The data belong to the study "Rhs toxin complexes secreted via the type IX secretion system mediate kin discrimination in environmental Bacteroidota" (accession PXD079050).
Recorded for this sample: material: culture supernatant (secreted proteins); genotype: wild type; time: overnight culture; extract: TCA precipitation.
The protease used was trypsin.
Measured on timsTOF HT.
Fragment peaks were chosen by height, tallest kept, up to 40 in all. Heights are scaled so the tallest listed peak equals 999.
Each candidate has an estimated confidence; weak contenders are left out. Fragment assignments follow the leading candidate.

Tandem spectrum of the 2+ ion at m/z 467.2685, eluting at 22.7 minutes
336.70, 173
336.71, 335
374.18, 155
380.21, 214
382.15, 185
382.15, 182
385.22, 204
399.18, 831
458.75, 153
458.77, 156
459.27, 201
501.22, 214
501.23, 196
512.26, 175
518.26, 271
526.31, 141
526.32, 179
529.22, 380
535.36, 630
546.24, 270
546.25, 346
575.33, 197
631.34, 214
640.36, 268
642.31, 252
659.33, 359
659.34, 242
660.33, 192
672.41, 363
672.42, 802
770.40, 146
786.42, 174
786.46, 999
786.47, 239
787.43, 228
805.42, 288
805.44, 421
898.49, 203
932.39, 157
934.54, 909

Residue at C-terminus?
Lysine, written K.

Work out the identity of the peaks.
535.36 y4+; 672.42 y5+; 336.71 y5++; 786.46 y6+; 399.18 b3+; 546.25 b4+; 659.33 b5+; 787.43 b6+; 385.22 y6-NH3++; 382.15 b3-NH3+; 529.22 b4-NH3+; 642.31 b5-NH3+; 770.40 b6-NH3+; 518.26 a4+; 631.34 a5+; 458.75 precursor-NH3++; 526.32 int(HFLK)

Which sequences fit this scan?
{"FNHFLKK": "very high"}

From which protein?
Teneurin-like YD-shell domain-containing protein (D1632_10710, A0A3M7LBY0), residues 7 to 13.

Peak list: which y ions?
y4, y5 and y6.

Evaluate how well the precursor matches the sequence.
The calculated m/z is 467.2689, so the error is -0.8 ppm.